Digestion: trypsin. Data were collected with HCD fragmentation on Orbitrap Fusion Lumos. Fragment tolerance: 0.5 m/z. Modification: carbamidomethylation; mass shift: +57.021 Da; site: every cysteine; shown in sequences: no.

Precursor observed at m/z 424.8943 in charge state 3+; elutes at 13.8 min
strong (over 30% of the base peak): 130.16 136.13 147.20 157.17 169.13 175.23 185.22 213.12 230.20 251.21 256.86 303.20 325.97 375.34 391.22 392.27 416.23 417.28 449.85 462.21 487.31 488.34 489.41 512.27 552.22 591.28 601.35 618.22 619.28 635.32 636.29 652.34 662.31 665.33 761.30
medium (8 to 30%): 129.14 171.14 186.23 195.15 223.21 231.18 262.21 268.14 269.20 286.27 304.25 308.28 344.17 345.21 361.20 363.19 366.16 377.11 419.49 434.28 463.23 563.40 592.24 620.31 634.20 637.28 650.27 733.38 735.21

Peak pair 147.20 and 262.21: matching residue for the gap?
That is a gap of 115.01, so it matches aspartate (D) (residue mass 115.03).

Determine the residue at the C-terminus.
K = lysine.

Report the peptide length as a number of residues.
Residue count: 11.

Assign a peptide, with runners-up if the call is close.
RAYAEAVHLDK, 99%

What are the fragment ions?
147.20 -> y1 | 262.21 -> y2 | 375.34 -> y3 | 512.27 -> y4 | 391.22 -> b3 | 462.21 -> b4 | 591.28 -> b5 | 662.31 -> b6 | 761.30 -> b7 | 449.85 -> b8(2+) | 363.19 -> a3 | 434.28 -> a4 | 129.14 -> a1 or y1-H2O | 136.13 -> Imm-Y | 463.23 -> b4+i | 592.24 -> b5+i

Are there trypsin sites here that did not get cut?
Yes, 1; the enzyme did not cut after R1.

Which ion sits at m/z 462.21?
The ion b4 gives the peak at m/z 462.21; it corresponds to the first 4 residues (RAYA), charge 1+.